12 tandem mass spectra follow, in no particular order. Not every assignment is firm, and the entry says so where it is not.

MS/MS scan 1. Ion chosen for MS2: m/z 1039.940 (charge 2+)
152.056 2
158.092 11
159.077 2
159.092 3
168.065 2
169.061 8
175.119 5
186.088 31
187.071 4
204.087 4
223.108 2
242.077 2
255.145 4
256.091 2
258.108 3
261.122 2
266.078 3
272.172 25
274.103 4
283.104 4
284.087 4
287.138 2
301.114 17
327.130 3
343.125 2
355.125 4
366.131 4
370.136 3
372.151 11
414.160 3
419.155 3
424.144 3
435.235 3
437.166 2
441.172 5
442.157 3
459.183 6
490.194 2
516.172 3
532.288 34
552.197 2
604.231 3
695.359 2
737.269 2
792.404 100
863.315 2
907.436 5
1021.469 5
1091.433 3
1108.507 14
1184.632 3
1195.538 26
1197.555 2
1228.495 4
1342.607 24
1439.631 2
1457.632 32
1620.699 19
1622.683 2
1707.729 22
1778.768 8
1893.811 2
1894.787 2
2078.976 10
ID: YC(+57.02)C(+57.02)EHLLDHITNNQDF, 0.35
Observed mass: 2077.865 Da
Marked peaks: 863.32: b6, 1091.43: b8, 1228.50: b9

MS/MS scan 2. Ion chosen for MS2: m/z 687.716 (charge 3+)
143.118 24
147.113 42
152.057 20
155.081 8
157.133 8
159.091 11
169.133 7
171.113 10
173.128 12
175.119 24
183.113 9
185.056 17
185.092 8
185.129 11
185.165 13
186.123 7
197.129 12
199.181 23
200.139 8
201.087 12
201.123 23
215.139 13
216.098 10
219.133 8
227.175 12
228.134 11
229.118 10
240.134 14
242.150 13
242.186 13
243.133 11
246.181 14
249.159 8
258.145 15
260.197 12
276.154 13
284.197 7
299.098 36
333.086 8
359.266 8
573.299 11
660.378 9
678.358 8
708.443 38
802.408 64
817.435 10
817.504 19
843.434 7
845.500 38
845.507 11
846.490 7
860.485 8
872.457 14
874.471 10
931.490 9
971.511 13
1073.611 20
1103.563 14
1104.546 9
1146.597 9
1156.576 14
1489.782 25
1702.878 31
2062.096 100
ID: LERPVIHIDQTGEN(+0.98)VIVK, 0.98
Calculated monoisotopic mass: 2060.1266 Da; Intensity explained: 33%; Observed mass: 2060.126 Da
Marked peaks: 147.11: y1, 246.18: y2, 359.27: y3, 1103.56: y10, 243.13: b2, 708.44: b6, 845.50: b7, 1073.61: b9, 802.41: b14++, 1702.88: b15, 971.51: y9-NH3, 240.13: b4-NH3++, 215.14: a2, 817.50: a7

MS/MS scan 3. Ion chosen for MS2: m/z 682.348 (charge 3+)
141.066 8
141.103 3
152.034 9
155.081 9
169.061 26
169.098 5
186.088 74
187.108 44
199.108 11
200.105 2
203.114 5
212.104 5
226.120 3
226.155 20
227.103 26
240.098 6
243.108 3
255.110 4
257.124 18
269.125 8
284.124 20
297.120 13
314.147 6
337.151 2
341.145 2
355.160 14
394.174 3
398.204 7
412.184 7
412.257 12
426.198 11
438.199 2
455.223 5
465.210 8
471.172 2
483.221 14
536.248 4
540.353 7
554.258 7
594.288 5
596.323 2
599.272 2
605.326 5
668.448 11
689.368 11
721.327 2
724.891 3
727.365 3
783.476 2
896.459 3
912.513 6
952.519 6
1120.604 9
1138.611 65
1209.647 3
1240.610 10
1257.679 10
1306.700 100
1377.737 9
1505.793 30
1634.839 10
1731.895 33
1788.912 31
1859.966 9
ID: GQAGPEGAAPAPEEDKKPKPA, 0.99
Calculated monoisotopic mass: 2044.0225 Da; Intensity explained: 83%; Observed mass: 2044.022 Da
Marked peaks: 187.11: y2, 412.26: y4, 540.35: y5, 668.45: y6, 783.48: y7, 912.51: y8, 1138.61: y10, 1209.65: y11, 605.33: y11++, 1306.70: y12, 1377.74: y13, 689.37: y13++, 724.89: y14++, 1505.79: y15, 1634.84: y16, 1731.90: y17, 1788.91: y18, 1859.97: y19, 186.09: b2, 257.12: b3, 314.15: b4, 169.10: y2-H2O, 1120.60: y10-H2O, 596.32: y11-H2O++, 169.06: b2-NH3, 240.10: b3-NH3, 297.12: b4-NH3, 394.17: b5-NH3, 721.33: b9-H2O, 155.08: int GP, 199.11: int PE-CO, 200.11: int QA, 226.12: int AGP, 226.16: int KP, 227.10: int PE, 284.12: int GPE, 341.15: int GPEG, 355.16: int AGPE, 426.20: int PEGAA, 471.17: int PEED, 599.27: int PEEDK, 727.37: int PEEDKK

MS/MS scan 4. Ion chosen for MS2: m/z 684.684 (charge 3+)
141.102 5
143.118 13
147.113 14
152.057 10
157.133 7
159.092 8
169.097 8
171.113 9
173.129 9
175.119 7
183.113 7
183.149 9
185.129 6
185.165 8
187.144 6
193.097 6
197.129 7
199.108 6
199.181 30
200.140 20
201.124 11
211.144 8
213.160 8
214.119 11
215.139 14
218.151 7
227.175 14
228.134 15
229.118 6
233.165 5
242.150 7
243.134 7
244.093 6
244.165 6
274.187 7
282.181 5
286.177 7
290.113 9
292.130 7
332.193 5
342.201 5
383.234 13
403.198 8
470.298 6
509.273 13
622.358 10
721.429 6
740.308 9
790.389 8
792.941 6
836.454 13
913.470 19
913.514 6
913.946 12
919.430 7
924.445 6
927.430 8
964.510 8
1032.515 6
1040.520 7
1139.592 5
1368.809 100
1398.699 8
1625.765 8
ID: NLEEGLAPTYQDVLYQAK, 0.90
Calculated monoisotopic mass: 2051.0211 Da; Intensity explained: 18%; Observed mass: 2051.030 Da
Marked peaks: 147.11: y1, 218.15: y2, 509.27: y4, 622.36: y5, 721.43: y6, 836.45: y7, 964.51: y8, 228.13: b2, 201.12: y2-NH3, 200.14: a2

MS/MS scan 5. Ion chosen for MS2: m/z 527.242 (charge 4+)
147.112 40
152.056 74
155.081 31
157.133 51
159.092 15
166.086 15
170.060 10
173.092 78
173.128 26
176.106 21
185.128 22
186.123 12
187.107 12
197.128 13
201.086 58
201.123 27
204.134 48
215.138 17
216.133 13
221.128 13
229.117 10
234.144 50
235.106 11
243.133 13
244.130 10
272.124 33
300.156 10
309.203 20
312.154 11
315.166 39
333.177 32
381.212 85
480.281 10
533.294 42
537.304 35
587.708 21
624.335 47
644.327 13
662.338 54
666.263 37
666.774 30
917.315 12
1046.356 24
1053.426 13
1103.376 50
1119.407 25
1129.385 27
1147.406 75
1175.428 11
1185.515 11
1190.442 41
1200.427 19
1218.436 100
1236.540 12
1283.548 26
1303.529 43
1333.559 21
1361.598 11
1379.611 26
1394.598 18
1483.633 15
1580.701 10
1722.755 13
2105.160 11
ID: GAGAYIC(+57.02)GEETALIESIEGK with a potassium ion in place of a proton (+37.956 Da); the site is not settled, 0.40
Observed mass: 2104.939 Da
Marked peaks: 147.11: y1, 204.13: y2, 333.18: y3, 533.29: y5, 662.34: y6, 480.28: y9++, 917.32: b9, 1046.36: b10, 1147.41: b11, 1218.44: b12, 186.12: y2-H2O, 187.11: y2-NH3, 315.17: y3-H2O, 644.33: y6-H2O, 1129.39: b11-H2O, 1200.43: b12-H2O, 300.16: int IEG

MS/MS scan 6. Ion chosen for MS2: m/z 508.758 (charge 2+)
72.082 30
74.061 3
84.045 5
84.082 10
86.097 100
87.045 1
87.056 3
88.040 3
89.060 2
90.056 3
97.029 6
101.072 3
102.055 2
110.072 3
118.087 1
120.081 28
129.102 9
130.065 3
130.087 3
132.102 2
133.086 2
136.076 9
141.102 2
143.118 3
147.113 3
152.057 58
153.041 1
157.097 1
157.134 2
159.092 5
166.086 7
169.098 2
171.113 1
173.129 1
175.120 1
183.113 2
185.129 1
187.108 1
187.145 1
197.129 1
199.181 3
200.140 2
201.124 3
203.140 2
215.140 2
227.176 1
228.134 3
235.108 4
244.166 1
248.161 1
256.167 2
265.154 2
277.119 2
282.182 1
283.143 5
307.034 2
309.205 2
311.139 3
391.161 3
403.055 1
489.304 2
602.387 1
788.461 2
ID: not identified
Observed mass: 1015.501 Da

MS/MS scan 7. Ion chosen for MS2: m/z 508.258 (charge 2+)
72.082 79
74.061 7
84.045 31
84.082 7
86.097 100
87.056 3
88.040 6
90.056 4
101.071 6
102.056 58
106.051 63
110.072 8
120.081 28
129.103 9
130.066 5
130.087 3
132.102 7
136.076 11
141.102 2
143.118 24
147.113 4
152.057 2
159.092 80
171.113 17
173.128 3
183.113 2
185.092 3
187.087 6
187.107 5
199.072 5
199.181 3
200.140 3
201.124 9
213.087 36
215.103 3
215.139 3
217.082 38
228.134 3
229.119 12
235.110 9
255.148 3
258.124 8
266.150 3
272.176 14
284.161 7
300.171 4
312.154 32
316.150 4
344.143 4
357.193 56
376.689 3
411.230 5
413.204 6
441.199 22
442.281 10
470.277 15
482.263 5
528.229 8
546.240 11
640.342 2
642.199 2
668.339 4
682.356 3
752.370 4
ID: VAWIPDVES, 0.95
Calculated monoisotopic mass: 1014.5022 Da; Intensity explained: 80%; Observed mass: 1014.501 Da
Marked peaks: 106.05: y1, 546.24: y5, 171.11: b2, 357.19: b3, 470.28: b4, 682.36: b6, 88.04: y1-H2O, 217.08: y2-H2O, 316.15: y3-H2O, 528.23: y5-H2O, 143.12: a2, 442.28: a4, 185.09: int PD-CO, 187.11: int DV-CO, 201.12: int VE-CO, 213.09: int PD, 215.10: int DV, 229.12: int VE, 258.12: int AW, 272.18: int WI-CO, 300.17: int WI, 312.15: int PDV, 441.20: int PDVE, 72.08: imm. V, 84.05: imm. E-H2O, 86.10: imm. L/I, 102.06: imm. E, 159.09: imm. W

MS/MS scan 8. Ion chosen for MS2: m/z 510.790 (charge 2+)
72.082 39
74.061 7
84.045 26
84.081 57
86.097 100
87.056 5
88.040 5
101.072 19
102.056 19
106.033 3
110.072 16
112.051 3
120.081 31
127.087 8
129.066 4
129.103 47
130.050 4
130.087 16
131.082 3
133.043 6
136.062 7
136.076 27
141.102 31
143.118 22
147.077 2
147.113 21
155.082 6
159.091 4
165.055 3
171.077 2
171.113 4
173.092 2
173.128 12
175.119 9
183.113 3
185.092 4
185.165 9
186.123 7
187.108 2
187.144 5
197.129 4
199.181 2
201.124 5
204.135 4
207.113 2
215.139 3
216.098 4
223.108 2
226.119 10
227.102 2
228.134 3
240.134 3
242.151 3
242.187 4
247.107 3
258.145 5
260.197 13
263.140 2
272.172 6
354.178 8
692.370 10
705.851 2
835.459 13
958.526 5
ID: none found
Observed mass: 1019.565 Da

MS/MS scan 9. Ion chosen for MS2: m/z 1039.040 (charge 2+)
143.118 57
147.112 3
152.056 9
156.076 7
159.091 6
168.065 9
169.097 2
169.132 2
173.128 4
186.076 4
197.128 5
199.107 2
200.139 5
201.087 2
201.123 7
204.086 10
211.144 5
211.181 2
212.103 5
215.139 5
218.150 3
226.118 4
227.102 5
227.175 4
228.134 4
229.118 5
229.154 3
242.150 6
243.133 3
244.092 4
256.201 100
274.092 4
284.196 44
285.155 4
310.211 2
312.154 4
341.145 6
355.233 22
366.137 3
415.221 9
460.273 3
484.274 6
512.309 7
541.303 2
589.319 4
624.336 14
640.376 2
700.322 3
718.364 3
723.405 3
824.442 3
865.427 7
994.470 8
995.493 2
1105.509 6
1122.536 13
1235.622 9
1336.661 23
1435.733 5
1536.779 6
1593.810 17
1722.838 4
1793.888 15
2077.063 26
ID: (+57.02)-LIAEGTVTLQEFEEEIAK, 0.60
Observed mass: 2076.065 Da
Marked peaks: 147.11: y1, 218.15: y2, 460.27: y4, 589.32: y5, 718.36: y6, 865.43: y7, 994.47: y8, 1122.54: y9, 1235.62: y10, 1336.66: y11, 1435.73: y12, 1536.78: y13, 1593.81: y14, 1722.84: y15, 1793.89: y16, 284.20: b2, 355.23: b3, 484.27: b4, 541.30: b5, 200.14: y2-H2O, 201.12: y2-NH3, 1105.51: y9-NH3, 624.34: b6-H2O, 723.41: b7-H2O, 824.44: b8-H2O, 143.12: a1, 256.20: a2, 2077.06: p, 197.13: int TL-H2O, 201.09: int AE, 215.14: int TL, 242.15: int LQ, 243.13: int EI

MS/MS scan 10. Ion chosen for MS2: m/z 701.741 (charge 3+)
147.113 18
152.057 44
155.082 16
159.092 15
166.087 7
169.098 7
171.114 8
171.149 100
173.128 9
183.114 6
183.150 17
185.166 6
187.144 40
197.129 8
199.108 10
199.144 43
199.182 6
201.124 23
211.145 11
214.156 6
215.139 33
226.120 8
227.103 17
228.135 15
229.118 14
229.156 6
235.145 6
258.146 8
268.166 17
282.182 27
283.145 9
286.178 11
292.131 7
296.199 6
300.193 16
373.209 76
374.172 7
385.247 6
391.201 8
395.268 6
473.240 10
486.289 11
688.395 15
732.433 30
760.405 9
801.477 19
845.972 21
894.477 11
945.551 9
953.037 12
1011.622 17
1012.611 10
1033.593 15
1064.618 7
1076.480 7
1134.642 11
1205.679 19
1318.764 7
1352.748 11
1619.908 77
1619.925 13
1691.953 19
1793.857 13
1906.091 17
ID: not identified
Observed mass: 2102.201 Da

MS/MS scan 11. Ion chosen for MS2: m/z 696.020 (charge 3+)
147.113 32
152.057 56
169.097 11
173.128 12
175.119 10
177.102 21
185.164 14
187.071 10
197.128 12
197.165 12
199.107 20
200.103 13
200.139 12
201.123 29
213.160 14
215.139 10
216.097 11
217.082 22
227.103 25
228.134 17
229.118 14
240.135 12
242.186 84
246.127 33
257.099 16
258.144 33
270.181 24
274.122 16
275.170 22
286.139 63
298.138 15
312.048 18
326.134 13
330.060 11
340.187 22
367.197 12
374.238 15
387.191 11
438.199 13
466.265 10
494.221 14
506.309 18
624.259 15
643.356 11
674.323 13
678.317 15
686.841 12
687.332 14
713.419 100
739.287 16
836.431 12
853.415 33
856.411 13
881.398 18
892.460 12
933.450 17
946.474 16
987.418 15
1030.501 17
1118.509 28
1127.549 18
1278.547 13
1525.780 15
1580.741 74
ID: (+57.02)-VLVHPPQDGEDEPELVQK, 0.30; VLVH(+57.02)PPQDGEDEPELVQK, 0.10
Observed mass: 2085.038 Da
Marked peaks (best match): 147.11: y1, 275.17: y2, 374.24: y3, 713.42: y6, 1580.74: y14, 270.18: b2, 506.31: b4, 258.14: y2-NH3, 678.32: b12-H2O++, 242.19: a2, 340.19: int PEL, 438.20: int PPQD, 624.26: int PPQDGE

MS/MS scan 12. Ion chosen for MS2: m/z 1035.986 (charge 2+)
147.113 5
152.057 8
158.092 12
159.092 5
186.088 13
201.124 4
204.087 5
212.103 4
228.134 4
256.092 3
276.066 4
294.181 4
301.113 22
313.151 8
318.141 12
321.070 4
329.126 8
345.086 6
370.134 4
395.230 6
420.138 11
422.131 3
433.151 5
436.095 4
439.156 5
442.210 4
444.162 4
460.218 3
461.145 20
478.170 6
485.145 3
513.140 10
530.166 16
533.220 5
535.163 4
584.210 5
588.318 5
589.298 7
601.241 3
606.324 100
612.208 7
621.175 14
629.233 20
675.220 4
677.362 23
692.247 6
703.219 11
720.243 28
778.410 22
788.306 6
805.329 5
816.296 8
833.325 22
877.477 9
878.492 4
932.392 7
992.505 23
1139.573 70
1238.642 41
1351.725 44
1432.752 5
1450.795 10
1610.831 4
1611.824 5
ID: (+57.02)-GADC(+57.02)C(+57.02)VLVFDVTAPNTFK, 0.70
Observed mass: 2069.957 Da
Marked peaks: 147.11: y1, 294.18: y2, 395.23: y3, 606.32: y5, 677.36: y6, 778.41: y7, 877.48: y8, 992.51: y9, 1139.57: y10, 1238.64: y11, 1351.73: y12, 1450.80: y13, 1610.83: y14, 186.09: b2, 301.11: b3, 461.15: b4, 621.18: b5, 720.24: b6, 833.33: b7, 932.39: b8, 588.32: y5-H2O, 589.30: y5-NH3, 158.09: a2, 433.15: a4, 692.25: a6, 805.33: a7, 201.12: int VT, 212.10: int PN, 276.07: int DC(+57.02), 313.15: int PNT, 321.07: int C(+57.02)C(+57.02), 420.14: int C(+57.02)C(+57.02)V, 436.10: int DC(+57.02)C(+57.02), 460.22: int PNTF, 533.22: int C(+57.02)C(+57.02)VL, 535.16: int DC(+57.02)C(+57.02)V, 1611.82: y14 isotope

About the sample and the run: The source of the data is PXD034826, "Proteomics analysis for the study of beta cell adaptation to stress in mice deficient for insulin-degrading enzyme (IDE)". Derived from Mus musculus. Digestion: trypsin. Data were collected on timsTOF. Fragment peaks have been charge-reduced to 1+ wherever their charge could be determined.